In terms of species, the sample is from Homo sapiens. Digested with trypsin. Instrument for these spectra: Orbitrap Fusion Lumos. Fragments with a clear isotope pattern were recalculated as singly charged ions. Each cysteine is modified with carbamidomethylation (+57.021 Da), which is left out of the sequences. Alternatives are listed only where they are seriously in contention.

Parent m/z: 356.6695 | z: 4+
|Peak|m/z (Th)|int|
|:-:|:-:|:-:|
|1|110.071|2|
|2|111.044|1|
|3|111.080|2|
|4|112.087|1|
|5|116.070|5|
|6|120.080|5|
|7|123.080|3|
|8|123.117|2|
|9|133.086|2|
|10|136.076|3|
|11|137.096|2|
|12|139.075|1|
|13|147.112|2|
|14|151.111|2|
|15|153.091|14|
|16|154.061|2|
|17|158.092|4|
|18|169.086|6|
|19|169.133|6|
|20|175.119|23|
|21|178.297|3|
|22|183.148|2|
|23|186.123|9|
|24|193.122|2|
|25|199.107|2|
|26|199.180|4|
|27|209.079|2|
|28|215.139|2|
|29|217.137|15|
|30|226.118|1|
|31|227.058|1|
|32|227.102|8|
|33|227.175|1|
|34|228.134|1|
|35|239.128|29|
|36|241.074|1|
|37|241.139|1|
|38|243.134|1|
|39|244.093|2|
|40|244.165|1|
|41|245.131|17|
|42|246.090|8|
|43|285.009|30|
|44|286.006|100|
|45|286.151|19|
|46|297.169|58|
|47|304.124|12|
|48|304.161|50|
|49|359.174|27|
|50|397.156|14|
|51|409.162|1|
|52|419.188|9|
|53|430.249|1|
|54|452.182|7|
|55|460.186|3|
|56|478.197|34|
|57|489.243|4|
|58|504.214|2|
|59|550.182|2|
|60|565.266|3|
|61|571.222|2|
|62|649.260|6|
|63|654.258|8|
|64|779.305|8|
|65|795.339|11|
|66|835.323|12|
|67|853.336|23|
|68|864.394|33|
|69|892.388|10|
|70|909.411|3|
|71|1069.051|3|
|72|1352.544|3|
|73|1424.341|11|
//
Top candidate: IMNVIGEPIDER and a calcium ion in place of two protons (+37.947 Da), position not fixed by the fragments (0.90)
Protein's organism: Homo sapiens
Ion assignments: y1 = 175.119; y2 = 304.161; y3 = 419.188; y7 = 853.336; b2 = 245.131; b3 = 359.174; b7 = 795.339; b8 = 892.388; y1-17 = 158.092; y2-18 = 286.151; y7-18 = 835.323; a2 = 217.137; a8 = 864.394; immonium R-17 = 112.087